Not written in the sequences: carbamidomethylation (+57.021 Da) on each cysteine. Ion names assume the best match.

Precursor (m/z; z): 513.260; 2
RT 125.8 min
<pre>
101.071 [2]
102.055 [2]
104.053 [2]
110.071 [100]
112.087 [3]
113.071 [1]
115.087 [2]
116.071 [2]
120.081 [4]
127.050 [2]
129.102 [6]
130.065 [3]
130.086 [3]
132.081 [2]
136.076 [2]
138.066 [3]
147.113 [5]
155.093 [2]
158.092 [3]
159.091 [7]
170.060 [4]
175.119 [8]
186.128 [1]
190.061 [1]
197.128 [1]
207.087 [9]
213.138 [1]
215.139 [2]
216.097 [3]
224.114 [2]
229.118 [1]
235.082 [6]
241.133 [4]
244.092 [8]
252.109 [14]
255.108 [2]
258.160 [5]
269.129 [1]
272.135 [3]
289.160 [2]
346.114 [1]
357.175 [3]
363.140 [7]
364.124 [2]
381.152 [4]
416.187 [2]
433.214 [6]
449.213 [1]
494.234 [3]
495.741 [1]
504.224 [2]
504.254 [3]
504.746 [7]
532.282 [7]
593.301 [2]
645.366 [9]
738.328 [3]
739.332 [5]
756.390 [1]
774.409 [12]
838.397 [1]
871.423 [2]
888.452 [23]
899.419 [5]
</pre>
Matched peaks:
ion	m/z
y1	175.119
y2	289.160
y4	433.214
y5	532.282
y6	645.366
y7	774.409
y8	888.452
b2	252.109
b3	381.152
b4	494.234
b5	593.301
y1-NH3	158.092
y2-NH3	272.135
y4-NH3	416.187
y8-NH3	871.423
b2-NH3	235.082
b3-H2O	363.140
b3-NH3	364.124
a2	224.114
parent-H2O++	504.254
parent-NH3++	504.746
NE-CO internal	216.097
NE internal	244.092
NEL internal	357.175
immonium E	102.055
immonium H	110.071
immonium R-NH3	112.087
Proposed peptide: HNELVGSNR
Confidence in the match: 0.99
Modified residues: none
Chemical formula: C41H68N16O15
Intensity explained: 71%
Bond coverage: 7 of 8
From protein: UNC-52/Perlecan, putative (Bm8494, A0A4E9FES7)
Taxon: Brugia malayi
Order not fixed by the main ion series: G6-S7

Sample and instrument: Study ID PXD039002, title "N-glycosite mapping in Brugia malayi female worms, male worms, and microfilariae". Sample source (organism): Brugia malayi. Recorded for this sample: material: whole worms; time: adult male; treatment: PNGase F deglycosylation in 18O water; extract: total tryptic peptides (no enrichment). Proteolysis: trypsin. Instrument | Q Exactive.